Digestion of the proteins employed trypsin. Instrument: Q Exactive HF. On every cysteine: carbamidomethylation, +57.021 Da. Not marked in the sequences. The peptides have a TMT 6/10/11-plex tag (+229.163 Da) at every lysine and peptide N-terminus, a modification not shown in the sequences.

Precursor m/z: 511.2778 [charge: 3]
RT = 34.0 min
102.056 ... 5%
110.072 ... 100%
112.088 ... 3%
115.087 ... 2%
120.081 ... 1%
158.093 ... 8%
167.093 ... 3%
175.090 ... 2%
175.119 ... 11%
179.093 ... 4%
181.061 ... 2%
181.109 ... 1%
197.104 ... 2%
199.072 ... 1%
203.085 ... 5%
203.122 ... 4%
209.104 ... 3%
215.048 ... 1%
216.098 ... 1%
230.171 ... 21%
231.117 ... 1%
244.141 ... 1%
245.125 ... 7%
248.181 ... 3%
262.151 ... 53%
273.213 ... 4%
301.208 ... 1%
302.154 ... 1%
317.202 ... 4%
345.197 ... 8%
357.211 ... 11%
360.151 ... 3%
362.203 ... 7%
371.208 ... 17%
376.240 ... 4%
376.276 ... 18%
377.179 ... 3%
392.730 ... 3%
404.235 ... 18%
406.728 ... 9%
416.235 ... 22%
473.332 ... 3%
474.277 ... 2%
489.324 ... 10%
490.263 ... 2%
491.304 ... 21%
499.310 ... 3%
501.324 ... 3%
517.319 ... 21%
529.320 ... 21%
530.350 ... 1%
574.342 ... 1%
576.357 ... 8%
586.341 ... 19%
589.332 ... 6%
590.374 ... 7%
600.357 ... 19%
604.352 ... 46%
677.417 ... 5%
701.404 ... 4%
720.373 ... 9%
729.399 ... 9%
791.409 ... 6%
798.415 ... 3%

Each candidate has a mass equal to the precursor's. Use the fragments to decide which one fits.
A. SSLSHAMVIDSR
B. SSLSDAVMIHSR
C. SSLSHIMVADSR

A; SSLSHAMVIDSR.

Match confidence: 0.99
Interpreted peaks:
* 110.072 = imm(H)
* 112.088 = imm(R-NH3)
* 158.093 = y1-NH3
* 175.090 = int AM-CO
* 175.119 = y1
* 181.109 = int HA-CO
* 203.085 = int AM
* 203.122 = int MV-CO
* 209.104 = int HA
* 230.171 = cleaved tag
* 231.117 = int MV
* 244.141 = y2-H2O
* 245.125 = y2-NH3
* 262.151 = y2
* 302.154 = int AMV
* 317.202 = b1
* 360.151 = y3-NH3
* 362.203 = b5-H2O 2+
* 371.208 = b5 2+
* 376.240 = a2
* 377.179 = y3
* 404.235 = b2
* 406.728 = b6 2+
* 489.324 = a3
* 490.263 = y4
* 499.310 = b3-H2O
* 517.319 = b3
* 576.357 = a4
* 586.341 = b4-H2O
* 589.332 = y5
* 604.352 = b4
* 720.373 = y6
* 791.409 = y7